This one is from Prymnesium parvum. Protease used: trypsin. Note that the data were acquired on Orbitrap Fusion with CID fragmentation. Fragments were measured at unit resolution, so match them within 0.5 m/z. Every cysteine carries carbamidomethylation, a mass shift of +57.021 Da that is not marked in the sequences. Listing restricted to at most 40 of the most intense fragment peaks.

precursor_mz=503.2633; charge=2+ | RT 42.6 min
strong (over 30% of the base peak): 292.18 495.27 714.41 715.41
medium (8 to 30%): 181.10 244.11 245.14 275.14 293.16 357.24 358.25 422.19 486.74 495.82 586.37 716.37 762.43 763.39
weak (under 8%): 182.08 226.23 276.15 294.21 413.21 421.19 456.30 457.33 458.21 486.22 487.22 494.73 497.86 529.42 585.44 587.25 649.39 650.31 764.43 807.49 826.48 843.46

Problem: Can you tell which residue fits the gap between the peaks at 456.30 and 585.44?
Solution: The gap is 129.14, which matches glutamate (E), residue mass 129.04.

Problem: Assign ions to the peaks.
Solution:
244.11 y2
357.24 y3
456.30 y4
585.44 y5
714.41 y6
292.18 b2
421.19 b3
649.39 b5
762.43 b6
226.23 y2-H2O
275.14 b2-NH3

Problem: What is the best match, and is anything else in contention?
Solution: YQEEVLPK [confident, 98%]